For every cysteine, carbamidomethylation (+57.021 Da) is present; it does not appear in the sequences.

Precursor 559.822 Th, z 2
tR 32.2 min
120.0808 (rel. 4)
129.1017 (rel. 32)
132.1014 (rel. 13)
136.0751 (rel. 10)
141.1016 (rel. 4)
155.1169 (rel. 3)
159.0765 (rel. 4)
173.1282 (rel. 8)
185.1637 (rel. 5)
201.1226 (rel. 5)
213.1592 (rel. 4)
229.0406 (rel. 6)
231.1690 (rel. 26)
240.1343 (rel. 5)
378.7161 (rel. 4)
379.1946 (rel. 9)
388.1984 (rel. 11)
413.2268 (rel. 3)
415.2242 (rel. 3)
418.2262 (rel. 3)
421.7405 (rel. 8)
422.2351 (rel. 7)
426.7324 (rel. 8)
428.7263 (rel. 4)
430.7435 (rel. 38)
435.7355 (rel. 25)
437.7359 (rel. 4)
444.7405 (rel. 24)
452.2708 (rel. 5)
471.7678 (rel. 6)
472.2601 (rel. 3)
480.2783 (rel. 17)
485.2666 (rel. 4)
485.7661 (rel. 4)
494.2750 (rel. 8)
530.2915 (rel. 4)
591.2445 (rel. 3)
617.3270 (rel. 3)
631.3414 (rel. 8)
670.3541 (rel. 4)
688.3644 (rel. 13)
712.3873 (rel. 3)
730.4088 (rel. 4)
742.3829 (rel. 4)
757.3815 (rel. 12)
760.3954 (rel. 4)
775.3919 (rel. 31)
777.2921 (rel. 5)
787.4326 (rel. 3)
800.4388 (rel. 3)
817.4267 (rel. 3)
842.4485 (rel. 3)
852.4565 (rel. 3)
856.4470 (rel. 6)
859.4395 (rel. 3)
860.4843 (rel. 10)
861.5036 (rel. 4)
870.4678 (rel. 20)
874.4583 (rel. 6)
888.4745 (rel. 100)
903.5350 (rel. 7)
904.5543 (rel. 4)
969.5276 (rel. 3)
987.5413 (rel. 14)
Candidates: {"KEKGSSASLVL": "99%"}
Molecular formula: C48H87N13O17
Monoisotopic mass: 1117.6343 Da
Backbone bonds with an ion: 7 of 10
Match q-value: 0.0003
Protein: Solute carrier family 25 member 3 (SLC25A3, Q00325)
Species: Homo sapiens
Neutral mass: 1117.629 Da
Residues whose order the peaks leave open: K1-E2, K3-S5
Annotated peaks: 132.1014 [y1]; 231.1690 [y2]; 861.5036 [y9]; 530.2915 [b5]; 617.3270 [b6]; 688.3644 [b7]; 775.3919 [b8]; 388.1984 [b8++]; 888.4745 [b9]; 444.7405 [b9++]; 987.5413 [b10]; 494.2750 [b10++]; 213.1592 [y2-H2O]; 240.1343 [b2-H2O]; 670.3541 [b7-H2O]; 757.3815 [b8-H2O]; 379.1946 [b8-H2O++]; 870.4678 [b9-H2O]; 435.7355 [b9-H2O++]; 969.5276 [b10-H2O]; 485.2666 [b10-H2O++]; 485.7661 [b10-NH3++]; 860.4843 [a9]; 159.0765 [int(SA)]; 173.1282 [int(SL-CO)]; 201.1226 [int(SL)]

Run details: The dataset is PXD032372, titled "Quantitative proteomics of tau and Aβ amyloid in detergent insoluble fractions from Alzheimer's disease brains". The biological material was derived from Homo sapiens. Recorded for this sample: material: frontal cortex; clinical group: Alzheimer's disease. The digest was prepared with Lys-N. How were the spectra acquired? On Orbitrap Eclipse, using HCD.